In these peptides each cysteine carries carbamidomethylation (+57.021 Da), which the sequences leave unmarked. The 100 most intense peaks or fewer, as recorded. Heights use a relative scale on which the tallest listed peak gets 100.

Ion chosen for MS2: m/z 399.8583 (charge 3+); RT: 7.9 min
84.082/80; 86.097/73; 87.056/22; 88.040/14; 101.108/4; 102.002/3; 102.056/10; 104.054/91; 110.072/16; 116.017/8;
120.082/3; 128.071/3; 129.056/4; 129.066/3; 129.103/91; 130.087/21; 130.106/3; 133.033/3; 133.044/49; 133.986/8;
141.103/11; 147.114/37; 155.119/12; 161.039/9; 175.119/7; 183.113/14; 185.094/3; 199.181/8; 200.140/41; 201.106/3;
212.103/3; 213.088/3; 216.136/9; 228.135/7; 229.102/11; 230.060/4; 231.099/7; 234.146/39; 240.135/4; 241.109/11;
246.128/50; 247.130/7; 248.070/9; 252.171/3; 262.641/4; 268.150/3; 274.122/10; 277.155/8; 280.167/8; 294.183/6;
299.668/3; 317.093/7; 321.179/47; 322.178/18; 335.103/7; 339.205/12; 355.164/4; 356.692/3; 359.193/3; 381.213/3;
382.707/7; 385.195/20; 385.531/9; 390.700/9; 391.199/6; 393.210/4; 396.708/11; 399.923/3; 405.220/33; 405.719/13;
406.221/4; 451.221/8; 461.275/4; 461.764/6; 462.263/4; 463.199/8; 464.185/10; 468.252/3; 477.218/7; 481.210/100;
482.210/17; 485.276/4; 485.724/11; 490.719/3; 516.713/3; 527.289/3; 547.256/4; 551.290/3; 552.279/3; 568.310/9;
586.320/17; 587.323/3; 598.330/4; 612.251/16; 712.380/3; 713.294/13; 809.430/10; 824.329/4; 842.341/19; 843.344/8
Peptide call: NLKETMCSSK - 0.99
Modifications: only the fixed ones; Elemental formula: C47H84N14O18S2; Theoretical neutral mass: 1196.5529 Da; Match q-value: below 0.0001; Source protein: Unconventional myosin-Ic (MYO1C, O00159); Protein positions: 569-578; Observed mass: 1196.553 Da; Order not fixed by the main ion series: N1-L2
Interpreted peaks:
Imm-K-NH3	84.082
Imm-L/I	86.097
a1	87.056
Imm-K	101.108
Imm-E	102.056
Imm-M	104.054
y1-H2O	129.103
y1-NH3	130.087
y1-H2O 13C	130.106
Imm-C(cam)	133.044
y1	147.114
a2	200.140
int(ET-H2O)	213.088
y2-H2O	216.136
b2	228.135
int(CS-H2O)	230.060
int(ET)	231.099
y2	234.146
y4++	241.109
int(CS)	248.070
int(CSS-H2O)	317.093
y3	321.179
y3 13C	322.178
int(CSS)	335.103
b3-NH3	339.205
int(KET)	359.193
y4-H2O	463.199
y4-NH3	464.185
b4-NH3	468.252
y4	481.210
y4 13C	482.210
b4	485.276
y8++	485.724
b5-H2O	568.310
b5	586.320
b5 13C	587.323
y5	612.251
y6	713.294
y7-H2O	824.329
y7	842.341
y7 13C	843.344

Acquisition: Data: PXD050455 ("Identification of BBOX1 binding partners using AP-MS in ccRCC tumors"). The biological source of the sample is Homo sapiens. Experimental condition: material: cell-derived xenograft tumor; extract: HA-agarose immunoprecipitate, tryptic digest. Proteins were digested with trypsin. Setup: Q Exactive HF, HCD.